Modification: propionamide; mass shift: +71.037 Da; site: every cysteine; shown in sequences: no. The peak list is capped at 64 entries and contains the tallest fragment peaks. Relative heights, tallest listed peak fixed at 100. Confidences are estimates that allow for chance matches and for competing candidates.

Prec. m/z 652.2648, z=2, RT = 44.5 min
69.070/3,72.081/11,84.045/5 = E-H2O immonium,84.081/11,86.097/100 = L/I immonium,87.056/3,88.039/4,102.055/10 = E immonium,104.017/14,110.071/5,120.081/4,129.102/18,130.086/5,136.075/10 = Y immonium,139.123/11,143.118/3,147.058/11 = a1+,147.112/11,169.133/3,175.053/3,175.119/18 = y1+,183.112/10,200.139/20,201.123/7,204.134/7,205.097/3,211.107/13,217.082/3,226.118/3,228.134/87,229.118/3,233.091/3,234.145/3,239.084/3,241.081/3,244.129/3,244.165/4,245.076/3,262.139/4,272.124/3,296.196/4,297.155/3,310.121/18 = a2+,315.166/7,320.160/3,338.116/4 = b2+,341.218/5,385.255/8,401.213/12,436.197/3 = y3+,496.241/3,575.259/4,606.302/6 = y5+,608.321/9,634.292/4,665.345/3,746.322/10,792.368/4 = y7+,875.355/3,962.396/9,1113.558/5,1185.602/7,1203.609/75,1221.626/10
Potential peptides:
1. CYCGEGLSCR - confident
Modifications: only the fixed ones
Calculated mass: 1302.5155 Da
Mass error: -0.4 ppm
Backbone bonds with an ion: 5 of 9
Protein match: Dickkopf-related protein 1 (DKK1, O94907)
Organism: Homo sapiens
Further peaks fit a co-eluting peptide: INISEGNCPER [z=2] - b2+ 228.134, b3+ 341.218, y3+ 401.213, y4+ 575.259, y6+ 746.322, y8+ 962.396

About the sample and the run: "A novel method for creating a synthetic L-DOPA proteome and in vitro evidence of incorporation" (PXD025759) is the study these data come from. Sample species: Homo sapiens. The sample: strain: SH-SY5Y; material: cell lysate tryptic digest (pooled, untreated cells); treatment: none (unconverted control digest); dose: none. The peptides result from digestion with trypsin. Source instrument: Q Exactive.